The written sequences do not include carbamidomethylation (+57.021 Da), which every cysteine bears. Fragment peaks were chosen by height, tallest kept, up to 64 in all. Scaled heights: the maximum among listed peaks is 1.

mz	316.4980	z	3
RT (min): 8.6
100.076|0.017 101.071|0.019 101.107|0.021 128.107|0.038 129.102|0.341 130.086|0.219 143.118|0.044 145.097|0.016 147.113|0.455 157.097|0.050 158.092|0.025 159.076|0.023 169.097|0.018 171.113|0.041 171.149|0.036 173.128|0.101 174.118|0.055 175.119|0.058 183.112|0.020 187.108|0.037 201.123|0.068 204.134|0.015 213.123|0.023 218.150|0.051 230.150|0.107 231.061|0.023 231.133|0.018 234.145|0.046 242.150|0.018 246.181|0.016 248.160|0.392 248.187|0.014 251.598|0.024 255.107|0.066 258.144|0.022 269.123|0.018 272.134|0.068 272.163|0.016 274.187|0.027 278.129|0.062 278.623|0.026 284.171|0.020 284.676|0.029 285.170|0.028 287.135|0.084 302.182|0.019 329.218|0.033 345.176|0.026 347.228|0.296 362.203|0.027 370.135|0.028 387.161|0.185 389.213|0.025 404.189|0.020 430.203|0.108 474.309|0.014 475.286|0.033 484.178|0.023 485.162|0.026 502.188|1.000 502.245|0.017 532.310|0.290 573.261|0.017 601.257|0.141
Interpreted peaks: 101.11: immonium K, 129.10: y1-H2O, 130.09: y1-NH3, 147.11: y1, 173.13: int. VT-CO, 174.12: y3 2+, 183.11: int. VT-H2O, 201.12: int. VT, 230.15: y2-H2O, 231.06: int. DD, 231.13: y2-NH3, 248.16: y2, 251.60: b4 2+, 255.11: b2-NH3, 272.13: b2, 272.16: y5-H2O 2+, 329.22: y3-H2O, 347.23: y3, 370.14: b3-NH3, 387.16: b3, 484.18: b4-H2O, 485.16: b4-NH3, 502.19: b4, 573.26: a5, 601.26: b5
Best match: DRDDVVTK
Posterior probability: 99%
PTMs: none
Formula: C38H66N12O16
Precursor mass error: +0.2 ppm
Bonds covered: 6 of 7
From protein: Importin N-terminal domain-containing protein (AXG93_369s1380, A0A176VSM4)
Protein's organism: Marchantia polymorpha
Measured neutral mass: 946.472 Da

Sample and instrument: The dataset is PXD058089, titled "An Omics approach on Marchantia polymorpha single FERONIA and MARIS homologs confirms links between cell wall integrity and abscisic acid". Taxonomy: Marchantia polymorpha. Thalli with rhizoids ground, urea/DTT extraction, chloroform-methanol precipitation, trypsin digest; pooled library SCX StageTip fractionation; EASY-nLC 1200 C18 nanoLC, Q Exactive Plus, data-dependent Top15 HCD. Experimental condition: run type: fraction series; material: thallus with rhizoids; pooled conditions: Tak-1, Tak-2, Mpfer-1, Mpmri-1; extract: strong cation exchange fractionation; fraction: SCX fraction 5. Protease: trypsin. Fragment spectra were generated by HCD and measured on Q Exactive Plus.